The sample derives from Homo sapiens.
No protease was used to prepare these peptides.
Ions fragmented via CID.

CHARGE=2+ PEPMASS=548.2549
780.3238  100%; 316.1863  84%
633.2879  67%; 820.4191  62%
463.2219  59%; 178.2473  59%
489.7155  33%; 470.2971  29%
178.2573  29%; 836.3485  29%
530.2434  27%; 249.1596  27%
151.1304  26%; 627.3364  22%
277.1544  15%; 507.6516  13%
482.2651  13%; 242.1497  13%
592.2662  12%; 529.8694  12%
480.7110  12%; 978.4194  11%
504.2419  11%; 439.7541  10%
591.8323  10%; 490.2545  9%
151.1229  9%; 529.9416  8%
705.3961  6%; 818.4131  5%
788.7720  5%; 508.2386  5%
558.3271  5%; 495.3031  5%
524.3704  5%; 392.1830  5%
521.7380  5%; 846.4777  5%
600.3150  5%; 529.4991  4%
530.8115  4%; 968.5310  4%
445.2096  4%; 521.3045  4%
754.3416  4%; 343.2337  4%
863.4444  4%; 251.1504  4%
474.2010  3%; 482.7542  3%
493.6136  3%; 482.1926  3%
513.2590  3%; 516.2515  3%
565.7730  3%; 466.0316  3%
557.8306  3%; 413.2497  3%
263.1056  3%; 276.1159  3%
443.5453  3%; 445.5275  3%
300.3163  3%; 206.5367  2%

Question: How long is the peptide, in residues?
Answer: Residues: 9.

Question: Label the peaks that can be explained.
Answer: [(316.1863, "y3"), (463.2219, "y4"), (592.2662, "y5"), (242.1497, "b2"), (504.2419, "b4"), (633.2879, "b5"), (780.3238, "b6"), (978.4194, "b8"), (445.2096, "y4-H2O"), (836.3485, "y7-H2O"), (516.2515, "precursor-CH4SO(2+)")]

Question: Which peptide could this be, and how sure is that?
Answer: IQDFEM[Oxidation]PTV (almost certain)
Likely also present: YLDFTNPKV (2+, m/z 548.79): b2 277.1544, y3 343.2337, b3 392.1830, y5 558.3271, y6 705.3961, b6 754.3416, y7 820.4191